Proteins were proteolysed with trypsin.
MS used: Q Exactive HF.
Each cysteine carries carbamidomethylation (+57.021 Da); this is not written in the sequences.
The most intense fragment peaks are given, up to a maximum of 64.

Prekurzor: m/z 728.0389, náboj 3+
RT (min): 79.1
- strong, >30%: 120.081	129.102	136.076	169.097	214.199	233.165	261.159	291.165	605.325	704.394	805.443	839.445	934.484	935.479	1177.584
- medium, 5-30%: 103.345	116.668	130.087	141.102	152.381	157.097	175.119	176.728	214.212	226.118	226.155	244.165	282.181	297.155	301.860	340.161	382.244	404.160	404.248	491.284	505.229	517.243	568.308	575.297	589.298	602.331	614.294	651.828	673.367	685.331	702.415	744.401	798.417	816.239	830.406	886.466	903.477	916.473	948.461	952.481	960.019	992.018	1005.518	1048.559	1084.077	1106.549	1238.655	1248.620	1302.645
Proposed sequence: FLDDPKGIYGAAETVNSIGSK, probability 0.99
Monoisotopic mass: 2181.0954 Da; Intensity explained: 49%; Bonds covered: 11 of 20; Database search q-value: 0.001; Precursor neutral mass: 2181.095 Da; Order not shown by the fragments: F1-L2, D3-I8, Y9-G10, G19-K21
Peak annotations: 120.081 (F immonium), 129.102 (y1-18), 130.087 (y1-17), 136.076 (Y immonium), 226.155 (int PK), 233.165 (a2), 261.159 (b2), 291.165 (y3), 404.248 (y4), 491.284 (y5), 589.298 (b11^2+), 605.325 (y6), 704.394 (y7), 805.443 (y8), 886.466 (b8), 916.473 (y9-18), 934.484 (y9), 952.481 (y19-18^2+), 1005.518 (y10), 1106.549 (b10), 1177.584 (b11), 1248.620 (b12)